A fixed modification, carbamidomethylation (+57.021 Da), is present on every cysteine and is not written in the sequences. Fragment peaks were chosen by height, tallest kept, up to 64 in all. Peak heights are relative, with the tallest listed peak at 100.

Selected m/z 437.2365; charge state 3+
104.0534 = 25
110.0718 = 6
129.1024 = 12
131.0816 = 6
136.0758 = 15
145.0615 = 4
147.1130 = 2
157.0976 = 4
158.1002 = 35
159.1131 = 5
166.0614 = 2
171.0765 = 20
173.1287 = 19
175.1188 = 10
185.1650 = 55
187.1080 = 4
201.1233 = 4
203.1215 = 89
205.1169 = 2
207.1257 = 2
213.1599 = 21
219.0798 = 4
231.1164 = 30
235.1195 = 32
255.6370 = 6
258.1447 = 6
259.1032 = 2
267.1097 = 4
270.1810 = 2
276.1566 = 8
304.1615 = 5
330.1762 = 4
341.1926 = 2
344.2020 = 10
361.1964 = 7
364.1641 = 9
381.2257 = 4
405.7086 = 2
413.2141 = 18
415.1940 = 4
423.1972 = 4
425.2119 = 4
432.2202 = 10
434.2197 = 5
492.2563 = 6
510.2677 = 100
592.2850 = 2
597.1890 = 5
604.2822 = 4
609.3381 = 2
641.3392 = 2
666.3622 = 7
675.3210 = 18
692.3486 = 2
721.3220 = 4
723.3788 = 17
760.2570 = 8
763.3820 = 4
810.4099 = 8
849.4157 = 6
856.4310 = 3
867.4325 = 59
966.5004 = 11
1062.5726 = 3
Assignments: M immonium 104.0534, H immonium 110.0718, y1-H2O 129.1024, internal-GS 145.0615, y1 147.1130, internal-VG 157.0976, internal-VL-CO 185.1650, a2 203.1215, internal-PH-CO 207.1257, internal-VL 213.1599, b2 231.1164, internal-PH 235.1195, y4^2+ 255.6370, y2-H2O 258.1447, internal-GSGG 259.1032, internal-HE 267.1097, internal-LVG 270.1810, y2 276.1566, b3 344.2020, internal-PHE 364.1641, y8^2+ 405.7086, y3 413.2141, y9-H2O^2+ 425.2119, y9^2+ 434.2197, y4-H2O 492.2563, y4 510.2677, y5 609.3381, y6 666.3622, y7 723.3788, y8 810.4099, y9-H2O 849.4157, y9 867.4325, y10 966.5004
Potential peptides: {"MVLVGSGGVPHEK": 0.99}
Calculated mass: 1308.6860 Da | Mass error: +1.3 ppm | Bond coverage: 11 of 12 | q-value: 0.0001 | Protein: mitochondrial processing peptidase (BJF96_g809, A0A2J8CFV5) | Location: 220-232 | Taxon: Verticillium dahliae | Order not shown by the fragments: M1-V2

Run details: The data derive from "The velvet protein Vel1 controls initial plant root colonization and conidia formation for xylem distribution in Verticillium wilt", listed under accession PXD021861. Origin (species): Verticillium dahliae JR2. The sample: strain: JR2; material: mycelium; medium: potato dextrose medium; time: 72 h growth; extract: GFP-Trap affinity pull-down. enzyme=trypsin. The mass spectrometer was Q Exactive HF. Processing: isotope clusters collapsed and converted to charge 1; other peaks left as measured.